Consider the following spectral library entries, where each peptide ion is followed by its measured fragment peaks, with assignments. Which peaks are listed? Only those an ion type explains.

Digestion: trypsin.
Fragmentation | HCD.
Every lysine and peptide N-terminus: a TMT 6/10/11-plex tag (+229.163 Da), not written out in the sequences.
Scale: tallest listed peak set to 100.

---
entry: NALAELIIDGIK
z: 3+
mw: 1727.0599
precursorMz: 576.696
mass: [102.055,230.170,376.275,489.354,546.382,599.377,661.403,728.415,774.491,841.501,954.573]
intensity: [24,57,100,14,55,28,37,79,20,48,15]
assignment: ["immonium E","tag ion","y(1)+","y(2)+","y(3)+","b(4)+","y(4)+","b(5)+","y(5)+","b(6)+","b(7)+"]
Conf.: 0.99

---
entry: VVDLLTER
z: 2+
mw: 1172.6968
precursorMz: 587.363
mass: [102.056,112.088,158.094,175.120,203.105,230.172,231.099,287.137,301.246,304.162,328.189,329.241,388.187,428.311,543.339,631.382,656.423,746.406,769.508,845.475]
intensity: [6,9,15,68,6,100,9,9,23,6,8,24,8,10,82,41,40,6,17,14]
assignment: ["immonium E","immonium R-NH3","y(1)-NH3+","y(1)+","int TE-CO","tag ion","int TE","y(2)-NH3+","a(1)+","y(2)+","int VDL","b(1)+","y(3)-NH3+","b(2)+","b(3)+","y(5)+","b(4)+","y(6)+","b(5)+","y(7)+"]
Conf.: 0.99

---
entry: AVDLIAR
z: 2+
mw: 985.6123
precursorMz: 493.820
mass: [112.088,158.094,175.121,229.132,230.172,273.214,342.216,487.313,515.308,600.396,628.393,741.476]
intensity: [18,31,100,14,82,20,8,19,39,12,40,15]
assignment: ["immonium R-NH3","y(1)-NH3+","y(1)+","y(2)-NH3+","tag ion","a(1)+","y(3)-NH3+","a(3)+","b(3)+","a(4)+","b(4)+","b(5)+"]
Conf.: 0.95

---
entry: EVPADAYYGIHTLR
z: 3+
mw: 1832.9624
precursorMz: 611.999
mass: [110.072,136.077,175.121,230.172,239.117,263.660,284.125,288.204,348.714,359.217,389.254,430.250,458.286,511.779,526.314,547.297,605.999,606.331,626.376,639.399,696.422,741.405,812.442,859.486,975.507,1022.555,1195.599]
intensity: [21,100,22,13,3,11,12,3,7,13,11,14,44,3,21,3,3,5,7,6,42,47,43,33,17,8,4]
assignment: ["immonium H","immonium Y","y(1)+","tag ion","int HT","y(4)++","int PAD","y(2)+","y(6)++","b(1)+","y(3)+","y(7)++","b(2)+","y(8)++","y(4)+","y(9)++","parent-H2O+++","parent-NH3+++","b(4)+","y(5)+","y(6)+","b(5)+","b(6)+","y(7)+","b(7)+","y(8)+","b(9)+"]
Conf.: 0.99

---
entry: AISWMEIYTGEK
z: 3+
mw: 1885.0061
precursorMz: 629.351
mass: [102.056,104.054,136.077,230.172,261.092,376.280,404.728,414.297,501.329,505.324,562.346,663.394,687.408,808.442,818.450,826.458,919.504,947.495,1060.581]
intensity: [30,16,50,45,10,52,8,18,21,20,65,54,52,10,38,30,9,100,22]
assignment: ["immonium E","immonium M","immonium Y","tag ion","int ME","y(1)+","y(5)-H2O++","b(2)+","b(3)+","y(2)+","y(3)+","y(4)+","b(4)+","y(5)-H2O+","b(5)+","y(5)+","a(6)+","b(6)+","b(7)+"]
Conf.: 0.99

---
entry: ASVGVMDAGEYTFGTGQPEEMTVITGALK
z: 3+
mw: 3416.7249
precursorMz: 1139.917
mass: [120.081,136.076,227.102,230.170,356.145,376.276,487.185,487.309,489.360,544.332,560.395,617.418,643.398,687.306,718.465,774.439,831.551,889.465,930.625,960.499,1017.517,1031.669,1146.568,1162.705,1309.641,1517.841]
intensity: [19,20,23,23,54,59,18,16,34,13,19,89,43,12,80,26,100,49,28,25,19,32,54,21,24,43]
assignment: ["immonium F","immonium Y","int PE","tag ion","int PEE","y(1)+","int PEEM","b(3)+","y(2)+","b(4)+","y(3)+","y(4)+","b(5)+","int PEEMTV","y(5)+","b(6)+","y(6)+","b(7)+","y(7)+","b(8)+","b(9)+","y(8)+","b(10)+","y(9)+","b(11)+","y(12)+"]
Conf.: 0.90